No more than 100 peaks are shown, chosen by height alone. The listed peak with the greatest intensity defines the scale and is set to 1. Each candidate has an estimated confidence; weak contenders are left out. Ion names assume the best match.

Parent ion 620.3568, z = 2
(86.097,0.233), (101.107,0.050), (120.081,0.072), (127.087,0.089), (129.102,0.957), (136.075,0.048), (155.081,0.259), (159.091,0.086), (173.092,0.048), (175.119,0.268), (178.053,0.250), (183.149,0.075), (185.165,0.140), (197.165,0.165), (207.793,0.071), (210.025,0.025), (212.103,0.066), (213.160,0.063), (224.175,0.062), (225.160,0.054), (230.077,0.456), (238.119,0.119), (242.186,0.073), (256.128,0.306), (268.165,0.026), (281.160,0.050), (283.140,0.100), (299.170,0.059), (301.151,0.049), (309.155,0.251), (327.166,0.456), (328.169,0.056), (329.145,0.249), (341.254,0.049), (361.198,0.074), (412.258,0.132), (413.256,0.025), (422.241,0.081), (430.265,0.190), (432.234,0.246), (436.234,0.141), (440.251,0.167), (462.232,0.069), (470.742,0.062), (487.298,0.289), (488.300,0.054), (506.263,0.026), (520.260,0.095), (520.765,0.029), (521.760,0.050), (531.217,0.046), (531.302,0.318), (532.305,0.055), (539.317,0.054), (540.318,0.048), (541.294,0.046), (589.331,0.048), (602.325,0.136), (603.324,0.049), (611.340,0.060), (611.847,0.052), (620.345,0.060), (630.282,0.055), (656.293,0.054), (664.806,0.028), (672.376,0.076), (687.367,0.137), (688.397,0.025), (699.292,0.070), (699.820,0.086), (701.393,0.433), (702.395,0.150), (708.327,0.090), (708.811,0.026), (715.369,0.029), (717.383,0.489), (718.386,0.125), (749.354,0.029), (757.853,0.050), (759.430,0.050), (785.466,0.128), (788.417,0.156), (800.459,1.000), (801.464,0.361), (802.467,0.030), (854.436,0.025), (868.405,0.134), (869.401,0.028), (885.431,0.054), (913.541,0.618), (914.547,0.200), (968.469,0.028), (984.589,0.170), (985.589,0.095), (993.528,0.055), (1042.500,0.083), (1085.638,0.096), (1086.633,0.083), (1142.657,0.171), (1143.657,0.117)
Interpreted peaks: y1 +R (175.119) | y4 +NVV (487.298) | y5 +D (602.325) | y6 +V (701.393) | y7 +V (800.459) | y8 +I (913.541) | y9 +A (984.589) | y10 +T (1085.638) | y11 +G (1142.657) | b2 +PG (155.081) | b3 +T (256.128) | b4 +A (327.166) | b5 +I (440.251) | b6 +V (539.317) | b3-18 (238.119) | b4-18 (309.155) | b5-18 (422.241) | a2 (127.087) | a4 (299.170) | a5 (412.258) | internal-TA (173.092) | internal-IV-28 (185.165) | internal-IV (213.160) | internal-DN (230.077) | internal-VDN (329.145) | imm(L/I) (86.097) | b4+i (328.169) | y4+i (488.300) | y5+i (603.324) | y6+i (702.395) | y7+i (801.464) | y7+2i (802.467) | y8+i (914.547) | y9+i (985.589) | y10+i (1086.633) | y11+i (1143.657)
Proposed sequence: PGTAIVVDNVVR (almost certain)
Mods: none | Chemical formula: C54H94N16O17 | Calculated monoisotopic mass: 1238.6983 Da | Precursor error: +0.6 ppm | Intensity explained: 55% | Backbone bonds with an ion: 9 of 11 | Source protein: O-methyltransferase family protein (RAM_09260, A0A9R0NTJ5) | Species: Amycolatopsis mediterranei

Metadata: Source organism: Amycolatopsis mediterranei S699. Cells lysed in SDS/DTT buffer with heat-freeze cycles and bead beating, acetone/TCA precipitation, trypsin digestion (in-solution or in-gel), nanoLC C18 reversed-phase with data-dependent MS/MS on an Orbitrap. Experimental condition: material: cells. The protease used was trypsin. The mass spectrometer was Q Exactive.